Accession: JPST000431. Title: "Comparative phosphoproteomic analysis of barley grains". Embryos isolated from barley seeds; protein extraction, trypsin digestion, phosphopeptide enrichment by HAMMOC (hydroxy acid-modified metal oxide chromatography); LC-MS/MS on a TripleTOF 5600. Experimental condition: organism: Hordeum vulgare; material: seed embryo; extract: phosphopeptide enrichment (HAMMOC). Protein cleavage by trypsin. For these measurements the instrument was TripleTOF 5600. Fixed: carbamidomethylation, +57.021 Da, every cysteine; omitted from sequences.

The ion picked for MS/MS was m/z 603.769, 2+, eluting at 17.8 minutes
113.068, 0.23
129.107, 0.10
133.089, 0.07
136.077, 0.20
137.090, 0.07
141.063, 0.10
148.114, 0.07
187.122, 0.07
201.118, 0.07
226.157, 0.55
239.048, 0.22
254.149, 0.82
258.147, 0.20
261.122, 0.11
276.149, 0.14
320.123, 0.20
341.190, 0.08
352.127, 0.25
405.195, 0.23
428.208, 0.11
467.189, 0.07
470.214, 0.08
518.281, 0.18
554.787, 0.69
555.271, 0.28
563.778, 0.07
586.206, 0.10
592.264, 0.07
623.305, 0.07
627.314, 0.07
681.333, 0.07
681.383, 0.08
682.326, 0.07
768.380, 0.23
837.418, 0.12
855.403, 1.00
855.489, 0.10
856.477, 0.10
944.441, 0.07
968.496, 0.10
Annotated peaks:
y3+ +EEK 405.195
y4+ +I 518.281
y5+ +Y 681.333
y6+ +S 768.380
y7+ +S 855.403
y7++ 428.208
y8+ +I 968.496
b3+ +S[Phospho]AI 352.127
y2-H2O+ 258.147
b3-H3PO4+ 254.149
precursor-H3PO4++ 554.787
imm Y 136.077
Interpretation: S[Phospho]AISSYIEEK [0.99]
PTMs: phosphorylation on S1
Calculated mass: 1205.5217 Da
Explained intensity: 55%
Bonds covered: 6 of 9
Order taken from the database: S1-A2, E8-K10